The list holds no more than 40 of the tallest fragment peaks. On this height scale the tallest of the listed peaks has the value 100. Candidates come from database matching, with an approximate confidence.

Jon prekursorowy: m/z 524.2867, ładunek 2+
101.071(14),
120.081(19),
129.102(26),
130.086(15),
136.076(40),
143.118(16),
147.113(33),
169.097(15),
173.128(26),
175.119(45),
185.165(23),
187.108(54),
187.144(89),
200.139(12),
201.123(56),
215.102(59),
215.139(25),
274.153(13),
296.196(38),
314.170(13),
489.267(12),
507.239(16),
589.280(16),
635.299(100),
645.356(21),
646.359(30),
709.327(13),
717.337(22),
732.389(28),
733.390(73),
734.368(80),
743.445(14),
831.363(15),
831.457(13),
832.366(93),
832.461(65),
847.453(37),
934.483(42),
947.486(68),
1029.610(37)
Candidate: LSLVSSENAK - 0.99
Modified residues: none
Elemental formula: C44H78N12O17
Theoretical neutral mass: 1046.5608 Da
Matched intensity: 34%
Cleavages seen: 5 of 9
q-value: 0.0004
From protein: Nuclear pore complex protein Nup88a (NbNup88a, W6JLX8)
Precursor neutral mass: 1046.559 Da
Order taken from the database: S5-A9
Matched peaks: {"129.102": "y1-H2O", "130.086": "y1-NH3", "147.113": "y1", "173.128": "a2", "200.139": "y2-H2O", "201.123": "b2", "296.196": "b3-H2O", "635.299": "y6", "717.337": "y7-NH3", "734.368": "y7", "847.453": "y8", "934.483": "y9"}

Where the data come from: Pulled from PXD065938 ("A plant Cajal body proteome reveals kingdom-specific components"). Organism(s): Nicotiana benthamiana. The protein sample was treated with trypsin for digestion. Charge deconvolution was applied to those fragments whose charge was readable.